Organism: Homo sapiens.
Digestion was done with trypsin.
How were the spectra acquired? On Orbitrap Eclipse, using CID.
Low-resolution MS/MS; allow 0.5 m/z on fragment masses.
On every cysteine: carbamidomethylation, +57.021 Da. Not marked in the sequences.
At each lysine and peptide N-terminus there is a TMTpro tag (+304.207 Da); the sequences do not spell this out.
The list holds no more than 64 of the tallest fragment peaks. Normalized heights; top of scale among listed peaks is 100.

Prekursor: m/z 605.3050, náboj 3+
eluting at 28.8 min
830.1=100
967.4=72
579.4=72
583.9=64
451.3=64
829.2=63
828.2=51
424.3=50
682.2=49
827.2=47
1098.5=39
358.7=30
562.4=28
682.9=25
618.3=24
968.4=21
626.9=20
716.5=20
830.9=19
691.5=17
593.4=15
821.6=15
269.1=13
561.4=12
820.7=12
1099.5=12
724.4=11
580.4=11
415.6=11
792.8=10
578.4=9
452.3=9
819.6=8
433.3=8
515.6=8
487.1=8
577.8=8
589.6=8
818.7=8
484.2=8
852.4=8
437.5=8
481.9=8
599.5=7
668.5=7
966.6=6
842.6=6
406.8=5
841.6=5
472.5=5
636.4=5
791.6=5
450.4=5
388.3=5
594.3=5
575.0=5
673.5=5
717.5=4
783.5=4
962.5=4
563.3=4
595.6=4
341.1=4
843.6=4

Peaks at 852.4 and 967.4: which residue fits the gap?
The spacing of 115.0 matches aspartate (D), whose residue mass is 115.0.

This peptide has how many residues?
9 amino acid residues.

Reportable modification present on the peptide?
No, there is none to report.

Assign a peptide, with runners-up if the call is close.
QCMQDMHQK
Est. probability: 0.99
Alternative assignments: none found

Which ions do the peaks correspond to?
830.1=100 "n/a"
967.4=72 "b(5)"
579.4=72 "y(2)"
583.9=64 "n/a"
451.3=64 "y(1)"
829.2=63 "n/a"
828.2=51 "n/a"
424.3=50 "y(4)^2"
682.2=49 "b(8)^2"
827.2=47 "n/a"
1098.5=39 "b(6)"
358.7=30 "y(3)^2"
562.4=28 "y(2)-NH3"
682.9=25 "n/a"
618.3=24 "b(7)^2"
968.4=21 "b(5) isotope"
626.9=20 "n/a"
716.5=20 "y(3)"
830.9=19 "n/a"
691.5=17 "y(8)^2"
593.4=15 "b(2)"
821.6=15 "n/a"
269.1=13 "n/a"
561.4=12 "y(2)-H2O"
820.7=12 "n/a"
1099.5=12 "b(6) isotope"
724.4=11 "b(3)"
580.4=11 "y(2) isotope"
415.6=11 "n/a"
792.8=10 "n/a"
578.4=9 "n/a"
452.3=9 "y(1) isotope"
819.6=8 "n/a"
433.3=8 "b(1)"
515.6=8 "n/a"
487.1=8 "n/a"
577.8=8 "n/a"
589.6=8 "n/a"
818.7=8 "n/a"
484.2=8 "b(5)^2"
852.4=8 "b(4)"
437.5=8 "n/a"
481.9=8 "y(5)^2"
599.5=7 "n/a"
668.5=7 "n/a"
966.6=6 "n/a"
842.6=6 "n/a"
406.8=5 "n/a"
841.6=5 "n/a"
472.5=5 "n/a"
636.4=5 "n/a"
791.6=5 "n/a"
450.4=5 "n/a"
388.3=5 "n/a"
594.3=5 "b(2) isotope"
575.0=5 "n/a"
673.5=5 "b(8)-H2O^2"
717.5=4 "y(3) isotope"
783.5=4 "n/a"
962.5=4 "y(5)"
563.3=4 "y(2)-NH3 isotope"
595.6=4 "n/a"
341.1=4 "n/a"
843.6=4 "n/a"

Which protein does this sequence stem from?
Phosducin (PDC, P20941), residues 96 to 104.

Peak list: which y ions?
y1, y2, y3, y4, y5 and y8.